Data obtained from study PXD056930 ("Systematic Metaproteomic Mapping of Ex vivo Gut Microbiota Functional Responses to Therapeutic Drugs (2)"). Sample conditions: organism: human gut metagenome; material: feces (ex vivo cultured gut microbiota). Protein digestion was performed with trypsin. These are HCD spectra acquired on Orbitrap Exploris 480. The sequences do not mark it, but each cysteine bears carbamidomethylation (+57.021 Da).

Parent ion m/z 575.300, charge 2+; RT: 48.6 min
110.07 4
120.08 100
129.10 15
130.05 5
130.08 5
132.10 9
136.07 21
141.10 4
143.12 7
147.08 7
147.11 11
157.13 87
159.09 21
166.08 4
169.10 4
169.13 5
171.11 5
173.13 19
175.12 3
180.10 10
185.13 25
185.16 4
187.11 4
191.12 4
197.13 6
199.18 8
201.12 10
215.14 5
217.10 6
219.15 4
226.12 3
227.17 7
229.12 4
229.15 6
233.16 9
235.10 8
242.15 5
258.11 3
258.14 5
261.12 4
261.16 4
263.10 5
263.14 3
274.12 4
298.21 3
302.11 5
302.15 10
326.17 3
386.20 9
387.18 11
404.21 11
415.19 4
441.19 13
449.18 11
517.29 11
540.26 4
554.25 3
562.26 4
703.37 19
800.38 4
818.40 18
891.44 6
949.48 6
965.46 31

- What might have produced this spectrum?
  AIFDWLQEK (prob. 0.99)

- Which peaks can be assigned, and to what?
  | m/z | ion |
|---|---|
| 120.08 | imm. F |
| 129.10 | y(1)-H2O |
| 130.08 | y(1)-NH3 |
| 147.11 | y(1) |
| 157.13 | a(2) |
| 159.09 | imm. W |
| 185.13 | b(2) |
| 233.16 | internal IF-CO |
| 235.10 | internal FD-CO |
| 242.15 | internal LQ |
| 258.11 | internal QE |
| 258.14 | y(2)-H2O |
| 261.16 | internal IF |
| 263.10 | internal FD |
| 274.12 | internal DW-CO |
| 302.11 | internal DW |
| 386.20 | y(3)-H2O |
| 387.18 | y(3)-NH3 |
| 404.21 | y(3) |
| 415.19 | internal DWL |
| 449.18 | internal FDW |
| 517.29 | y(4) |
| 562.26 | internal IFDW |
| 703.37 | y(5) |
| 818.40 | y(6) |
| 965.46 | y(7) |

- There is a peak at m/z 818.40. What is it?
  m/z 818.40 is due to y(6), that is, the last 6 residues (DWLQEK), charge 1+.

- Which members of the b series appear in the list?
  b2.

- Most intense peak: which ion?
  The signal at m/z 120.08 corresponds to imm. F, namely the immonium ion of phenylalanine.